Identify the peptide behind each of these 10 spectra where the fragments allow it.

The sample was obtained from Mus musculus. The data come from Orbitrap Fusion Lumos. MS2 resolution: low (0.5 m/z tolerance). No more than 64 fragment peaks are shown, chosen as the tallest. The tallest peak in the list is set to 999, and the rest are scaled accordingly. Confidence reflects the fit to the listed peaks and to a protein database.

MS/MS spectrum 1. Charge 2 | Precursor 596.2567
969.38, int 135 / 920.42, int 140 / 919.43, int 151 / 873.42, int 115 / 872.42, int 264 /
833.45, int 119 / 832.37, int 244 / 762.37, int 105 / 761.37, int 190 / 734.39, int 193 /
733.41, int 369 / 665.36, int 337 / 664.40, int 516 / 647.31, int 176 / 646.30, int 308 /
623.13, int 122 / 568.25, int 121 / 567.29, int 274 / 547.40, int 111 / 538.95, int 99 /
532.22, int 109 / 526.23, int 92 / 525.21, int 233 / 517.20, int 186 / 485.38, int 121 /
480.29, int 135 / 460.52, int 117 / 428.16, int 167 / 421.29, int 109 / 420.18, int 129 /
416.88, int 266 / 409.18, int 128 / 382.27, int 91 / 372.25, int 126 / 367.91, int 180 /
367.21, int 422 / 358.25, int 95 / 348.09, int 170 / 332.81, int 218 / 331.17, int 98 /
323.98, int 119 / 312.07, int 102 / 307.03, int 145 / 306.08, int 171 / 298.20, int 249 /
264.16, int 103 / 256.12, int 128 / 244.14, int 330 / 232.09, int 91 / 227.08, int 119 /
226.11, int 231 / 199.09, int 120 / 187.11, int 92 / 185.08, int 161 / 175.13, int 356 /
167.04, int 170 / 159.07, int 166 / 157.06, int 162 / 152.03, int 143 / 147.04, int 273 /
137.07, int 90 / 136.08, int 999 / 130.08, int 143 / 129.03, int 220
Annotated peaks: y3 +SFR = 409.18; y4 +A = 480.29; y5 +S = 567.29; y6 +P = 664.40; y6++ = 332.81; y7-H3PO4 = 733.41; y7-H3PO4++ = 367.21; y8-H3PO4 = 832.37; b3-H2O = 244.14; a2 = 147.04; b2-H2O or y1-H2O = 157.06; y1 or b2 = 175.13; b10-H3PO4 or y9-H3PO4 = 919.43; prec-H3PO4++ = 547.40; y5 iso1 = 568.25; y7-H3PO4 iso1 = 734.39; y8-H3PO4 iso1 = 833.45
Match: SSSVS(ph)PSASFR (confidence 90%)
Modified residues: phosphorylation on S5
Precursor mass error: +1.6 ppm
Intensity explained: 34%

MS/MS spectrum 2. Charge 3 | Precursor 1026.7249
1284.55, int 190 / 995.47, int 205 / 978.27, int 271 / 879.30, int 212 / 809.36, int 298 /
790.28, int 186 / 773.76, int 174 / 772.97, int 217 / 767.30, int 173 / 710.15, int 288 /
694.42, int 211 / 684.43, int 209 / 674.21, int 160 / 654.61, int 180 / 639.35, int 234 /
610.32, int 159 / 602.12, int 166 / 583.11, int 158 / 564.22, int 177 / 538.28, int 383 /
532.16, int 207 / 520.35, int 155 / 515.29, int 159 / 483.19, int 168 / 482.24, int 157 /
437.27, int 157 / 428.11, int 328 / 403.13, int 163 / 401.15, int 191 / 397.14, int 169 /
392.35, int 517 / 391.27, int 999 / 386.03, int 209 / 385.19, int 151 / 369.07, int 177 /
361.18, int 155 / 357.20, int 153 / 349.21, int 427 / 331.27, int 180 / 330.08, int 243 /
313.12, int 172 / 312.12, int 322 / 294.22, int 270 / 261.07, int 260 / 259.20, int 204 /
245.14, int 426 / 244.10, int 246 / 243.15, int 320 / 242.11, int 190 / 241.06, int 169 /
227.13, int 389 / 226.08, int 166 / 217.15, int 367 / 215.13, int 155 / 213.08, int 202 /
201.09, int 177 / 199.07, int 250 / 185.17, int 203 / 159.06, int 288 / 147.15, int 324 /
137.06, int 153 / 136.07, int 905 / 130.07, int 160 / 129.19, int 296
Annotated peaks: nothing assigned
Match: none found

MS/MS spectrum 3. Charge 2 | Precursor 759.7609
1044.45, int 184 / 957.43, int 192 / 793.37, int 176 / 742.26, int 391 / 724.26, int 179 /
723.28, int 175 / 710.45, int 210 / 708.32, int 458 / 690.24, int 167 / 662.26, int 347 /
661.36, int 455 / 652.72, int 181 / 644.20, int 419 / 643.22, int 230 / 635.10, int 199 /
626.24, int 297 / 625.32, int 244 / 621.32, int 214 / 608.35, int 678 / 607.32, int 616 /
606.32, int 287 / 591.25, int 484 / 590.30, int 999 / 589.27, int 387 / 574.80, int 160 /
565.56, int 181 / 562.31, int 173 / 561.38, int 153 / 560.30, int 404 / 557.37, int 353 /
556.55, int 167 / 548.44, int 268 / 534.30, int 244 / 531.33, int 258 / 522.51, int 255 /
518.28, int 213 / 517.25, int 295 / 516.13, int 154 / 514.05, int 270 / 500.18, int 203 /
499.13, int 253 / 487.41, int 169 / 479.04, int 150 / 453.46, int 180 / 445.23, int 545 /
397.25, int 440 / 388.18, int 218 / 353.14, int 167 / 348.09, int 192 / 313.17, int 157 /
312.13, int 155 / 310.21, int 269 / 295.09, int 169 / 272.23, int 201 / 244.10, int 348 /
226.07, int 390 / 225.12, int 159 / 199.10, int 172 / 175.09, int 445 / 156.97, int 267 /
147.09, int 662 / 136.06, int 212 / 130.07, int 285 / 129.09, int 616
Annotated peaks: y2 +YK = 310.21; y3 +S = 397.25; y4 +H = 534.30; y5 +S = 621.32; y6 +S = 708.32; y10++ = 589.27; b2 +SS = 175.09; y1-H2O = 129.09; y4-NH3 = 517.25; b3-H3PO4 = 244.10; y1 or a2 = 147.09; immonium Y = 136.06
Match: SSS(ph)S(ph)SSQSSHSYK (confidence 25%) / SSS(ph)SSS(ph)QSSHSYK (confidence 20%) / SSS(ph)SS(ph)SQSSHSYK (confidence 15%) / SSSSS(ph)S(ph)QSSHSYK (confidence 5%)
The site of the modification is ambiguous.

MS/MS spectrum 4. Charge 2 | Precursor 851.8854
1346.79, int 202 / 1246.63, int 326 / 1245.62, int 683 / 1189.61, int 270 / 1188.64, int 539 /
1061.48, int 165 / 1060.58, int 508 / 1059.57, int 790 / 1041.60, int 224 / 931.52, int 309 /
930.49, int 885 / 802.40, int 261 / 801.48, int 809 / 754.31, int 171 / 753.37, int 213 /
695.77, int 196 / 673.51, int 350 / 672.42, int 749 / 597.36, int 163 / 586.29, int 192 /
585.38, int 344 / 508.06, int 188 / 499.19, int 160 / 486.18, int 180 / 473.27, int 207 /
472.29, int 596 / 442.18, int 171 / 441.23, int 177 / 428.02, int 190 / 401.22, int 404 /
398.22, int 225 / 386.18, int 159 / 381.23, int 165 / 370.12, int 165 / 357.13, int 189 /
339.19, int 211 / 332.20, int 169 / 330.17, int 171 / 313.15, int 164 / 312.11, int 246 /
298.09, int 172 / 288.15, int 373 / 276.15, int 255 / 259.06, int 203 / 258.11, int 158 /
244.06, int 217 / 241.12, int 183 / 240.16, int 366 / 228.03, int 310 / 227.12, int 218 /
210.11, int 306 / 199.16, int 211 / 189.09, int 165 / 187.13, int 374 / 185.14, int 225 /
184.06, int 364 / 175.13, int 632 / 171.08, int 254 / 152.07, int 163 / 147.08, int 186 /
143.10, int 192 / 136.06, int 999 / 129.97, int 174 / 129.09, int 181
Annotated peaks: nothing assigned
Match: no reliable match

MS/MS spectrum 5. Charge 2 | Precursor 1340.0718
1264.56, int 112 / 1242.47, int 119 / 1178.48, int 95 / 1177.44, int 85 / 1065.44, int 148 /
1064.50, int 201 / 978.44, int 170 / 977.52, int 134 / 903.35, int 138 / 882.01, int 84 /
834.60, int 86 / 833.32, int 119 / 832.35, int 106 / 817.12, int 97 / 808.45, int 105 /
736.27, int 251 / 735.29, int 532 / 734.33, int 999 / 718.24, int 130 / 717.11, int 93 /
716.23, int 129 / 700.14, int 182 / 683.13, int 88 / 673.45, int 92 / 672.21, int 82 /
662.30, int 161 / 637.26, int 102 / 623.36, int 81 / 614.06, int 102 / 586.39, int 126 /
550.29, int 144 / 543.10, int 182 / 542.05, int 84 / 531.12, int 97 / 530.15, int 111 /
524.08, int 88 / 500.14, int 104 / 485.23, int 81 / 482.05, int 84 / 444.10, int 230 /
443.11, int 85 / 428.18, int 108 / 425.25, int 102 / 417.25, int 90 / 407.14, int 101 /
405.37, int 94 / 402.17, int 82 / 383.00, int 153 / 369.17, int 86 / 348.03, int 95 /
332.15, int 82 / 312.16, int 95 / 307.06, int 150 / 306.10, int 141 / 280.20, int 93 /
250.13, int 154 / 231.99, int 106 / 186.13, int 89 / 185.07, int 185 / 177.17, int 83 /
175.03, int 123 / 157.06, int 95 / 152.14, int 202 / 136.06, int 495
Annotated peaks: nothing assigned
Match: none found

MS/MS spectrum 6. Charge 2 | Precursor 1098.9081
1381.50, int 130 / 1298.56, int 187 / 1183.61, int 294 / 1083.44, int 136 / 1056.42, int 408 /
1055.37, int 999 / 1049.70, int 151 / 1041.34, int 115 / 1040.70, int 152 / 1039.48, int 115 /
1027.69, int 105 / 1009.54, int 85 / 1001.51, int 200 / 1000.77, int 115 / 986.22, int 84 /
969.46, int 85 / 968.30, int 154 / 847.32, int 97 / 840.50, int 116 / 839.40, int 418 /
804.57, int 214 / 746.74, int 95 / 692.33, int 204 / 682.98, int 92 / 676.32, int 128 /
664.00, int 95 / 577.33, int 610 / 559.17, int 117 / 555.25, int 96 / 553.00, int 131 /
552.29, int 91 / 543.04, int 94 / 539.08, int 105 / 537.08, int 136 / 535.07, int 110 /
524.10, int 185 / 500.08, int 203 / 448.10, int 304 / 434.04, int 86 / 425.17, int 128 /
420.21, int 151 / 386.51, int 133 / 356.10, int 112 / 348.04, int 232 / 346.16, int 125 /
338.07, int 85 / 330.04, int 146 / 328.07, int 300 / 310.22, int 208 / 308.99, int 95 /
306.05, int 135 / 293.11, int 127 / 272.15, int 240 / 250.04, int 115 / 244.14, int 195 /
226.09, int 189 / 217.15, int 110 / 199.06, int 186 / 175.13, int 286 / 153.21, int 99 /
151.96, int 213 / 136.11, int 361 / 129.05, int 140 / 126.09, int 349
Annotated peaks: y1 +R = 175.13; y4 +GSE = 448.10; y5 +E = 577.33; y6 +D = 692.33; y7 +F = 839.40; y8 +E = 968.30; y9 +S = 1055.37; y10 +K = 1183.61; y11 +D = 1298.56; b2 +ES = 217.15; b3 +E = 346.16; y5-H2O = 559.17; y12-H3PO4 = 1381.50; b2-H2O = 199.06; b3-H2O = 328.07; a8 = 986.22; y7 iso1 = 840.50; y8 iso1 = 969.46; y9 iso1 = 1056.42
Match: ESEENET(ph)DKSEFDEGSER (confidence 80%) / ES(ph)EENETDKSEFDEGSER (confidence 15%)
The site of the modification is ambiguous.

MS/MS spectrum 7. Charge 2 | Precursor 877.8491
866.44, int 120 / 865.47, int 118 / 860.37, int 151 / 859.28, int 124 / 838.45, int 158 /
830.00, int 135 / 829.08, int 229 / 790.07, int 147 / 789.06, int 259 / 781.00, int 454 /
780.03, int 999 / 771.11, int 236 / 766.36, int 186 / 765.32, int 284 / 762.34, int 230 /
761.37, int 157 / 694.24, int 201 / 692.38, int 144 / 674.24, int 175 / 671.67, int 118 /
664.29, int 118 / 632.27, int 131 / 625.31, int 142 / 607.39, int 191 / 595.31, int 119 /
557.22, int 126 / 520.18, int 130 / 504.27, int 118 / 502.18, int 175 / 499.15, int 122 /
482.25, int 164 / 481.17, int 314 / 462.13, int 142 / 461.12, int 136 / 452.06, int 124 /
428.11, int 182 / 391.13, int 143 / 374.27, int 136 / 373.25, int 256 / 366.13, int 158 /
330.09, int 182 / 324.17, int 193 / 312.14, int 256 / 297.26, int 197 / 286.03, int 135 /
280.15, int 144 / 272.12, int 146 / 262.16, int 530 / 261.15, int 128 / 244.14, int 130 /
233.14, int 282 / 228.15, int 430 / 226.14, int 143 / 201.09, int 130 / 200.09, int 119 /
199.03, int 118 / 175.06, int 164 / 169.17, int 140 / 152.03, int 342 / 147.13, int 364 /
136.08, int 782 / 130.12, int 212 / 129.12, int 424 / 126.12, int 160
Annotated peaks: y1 +K = 147.13; y2 +D = 262.16; y3 +E = 391.13; y4 +E = 520.18; y5 +S = 607.39; y6 +S = 694.24; y7 +A = 765.32; b2 +RA = 228.15; y2-H2O = 244.14; y4-H2O = 502.18; b3-H3PO4 = 297.26; b6-H3PO4 = 692.38; b7-H2O = 859.28; a1 = 129.12; a2 = 200.09; a6 = 762.34; prec-H3PO4++ = 829.08
Match: RAS(ph)S(ph)DLSIASSEEDK (confidence 35%) / RASS(ph)DLS(ph)IASSEEDK (confidence 35%) / RAS(ph)SDLS(ph)IASSEEDK (confidence 25%)
The site of the modification is ambiguous.

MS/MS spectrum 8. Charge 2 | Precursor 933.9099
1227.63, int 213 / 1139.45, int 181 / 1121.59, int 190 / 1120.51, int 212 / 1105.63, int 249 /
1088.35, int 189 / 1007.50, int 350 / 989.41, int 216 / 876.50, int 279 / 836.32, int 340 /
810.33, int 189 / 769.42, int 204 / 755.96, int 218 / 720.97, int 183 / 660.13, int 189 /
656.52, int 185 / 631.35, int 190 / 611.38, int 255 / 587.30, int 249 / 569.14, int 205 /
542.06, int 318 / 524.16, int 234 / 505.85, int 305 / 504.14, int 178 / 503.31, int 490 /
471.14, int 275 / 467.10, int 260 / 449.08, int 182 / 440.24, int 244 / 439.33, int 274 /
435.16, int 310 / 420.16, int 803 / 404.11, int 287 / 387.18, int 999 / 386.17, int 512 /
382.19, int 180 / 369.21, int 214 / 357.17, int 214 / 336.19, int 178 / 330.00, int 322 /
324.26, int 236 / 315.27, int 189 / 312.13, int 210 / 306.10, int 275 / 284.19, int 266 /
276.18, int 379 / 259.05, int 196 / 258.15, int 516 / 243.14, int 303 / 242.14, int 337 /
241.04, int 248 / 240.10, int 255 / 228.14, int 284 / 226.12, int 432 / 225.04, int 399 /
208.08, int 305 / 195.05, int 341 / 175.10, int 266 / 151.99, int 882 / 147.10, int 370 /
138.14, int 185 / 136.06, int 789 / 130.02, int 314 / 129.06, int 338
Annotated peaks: y1 +K = 147.10; y2 +E = 276.18; y3 +Q = 404.11; y4 +V = 503.31; y5 +Q = 631.35; y13++ = 769.42; b4 = 467.10; b5 +G = 524.16; b6 +S = 611.38; y1-H2O = 129.06; y2-H2O = 258.15; y3-NH3 = 387.18; b2-H2O = 225.04; b3-H2O = 312.13; a4 = 439.33; y4 iso1 = 504.14
Match: LESHGSSEES(ph)LQVQEK (confidence 60%) / LESHGSS(ph)EESLQVQEK (confidence 35%) / LESHGS(ph)SEESLQVQEK (confidence 5%)
The site of the modification is ambiguous.

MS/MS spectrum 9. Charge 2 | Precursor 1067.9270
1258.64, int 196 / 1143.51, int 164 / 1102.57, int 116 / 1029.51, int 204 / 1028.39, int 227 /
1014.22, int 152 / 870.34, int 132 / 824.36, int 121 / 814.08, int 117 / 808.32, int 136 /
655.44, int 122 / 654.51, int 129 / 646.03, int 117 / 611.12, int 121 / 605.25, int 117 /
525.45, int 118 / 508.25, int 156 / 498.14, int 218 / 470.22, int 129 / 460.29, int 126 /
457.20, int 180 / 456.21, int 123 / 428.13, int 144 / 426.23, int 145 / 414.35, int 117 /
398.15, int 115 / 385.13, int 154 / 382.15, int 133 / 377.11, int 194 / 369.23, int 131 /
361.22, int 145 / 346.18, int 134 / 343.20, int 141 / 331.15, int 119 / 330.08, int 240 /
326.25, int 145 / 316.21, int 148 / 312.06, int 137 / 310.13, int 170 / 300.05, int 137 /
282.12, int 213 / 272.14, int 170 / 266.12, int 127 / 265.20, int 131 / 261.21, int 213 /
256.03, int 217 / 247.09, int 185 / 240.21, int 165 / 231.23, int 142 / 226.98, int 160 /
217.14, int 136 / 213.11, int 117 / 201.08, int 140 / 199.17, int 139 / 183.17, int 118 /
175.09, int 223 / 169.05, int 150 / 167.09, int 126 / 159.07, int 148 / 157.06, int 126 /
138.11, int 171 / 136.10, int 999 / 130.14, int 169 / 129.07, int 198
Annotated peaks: nothing assigned
Match: unknown

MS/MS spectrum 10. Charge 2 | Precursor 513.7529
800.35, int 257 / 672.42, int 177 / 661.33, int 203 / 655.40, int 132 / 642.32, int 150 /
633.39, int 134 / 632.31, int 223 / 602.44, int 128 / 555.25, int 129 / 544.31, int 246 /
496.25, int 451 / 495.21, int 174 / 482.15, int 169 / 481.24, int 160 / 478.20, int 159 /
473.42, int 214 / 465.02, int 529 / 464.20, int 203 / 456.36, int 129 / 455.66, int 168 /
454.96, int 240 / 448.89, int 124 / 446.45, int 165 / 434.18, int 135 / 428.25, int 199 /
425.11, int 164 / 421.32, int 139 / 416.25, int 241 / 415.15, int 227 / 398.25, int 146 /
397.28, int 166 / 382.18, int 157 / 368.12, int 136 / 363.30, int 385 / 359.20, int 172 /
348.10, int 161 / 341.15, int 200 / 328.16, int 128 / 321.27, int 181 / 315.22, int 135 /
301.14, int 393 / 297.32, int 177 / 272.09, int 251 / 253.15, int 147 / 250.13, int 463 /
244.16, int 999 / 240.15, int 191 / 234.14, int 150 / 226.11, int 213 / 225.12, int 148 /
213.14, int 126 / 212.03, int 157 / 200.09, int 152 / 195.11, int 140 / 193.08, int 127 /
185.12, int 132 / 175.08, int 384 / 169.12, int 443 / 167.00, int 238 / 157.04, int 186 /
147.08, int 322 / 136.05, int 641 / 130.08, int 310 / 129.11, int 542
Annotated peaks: nothing assigned
Match: unidentified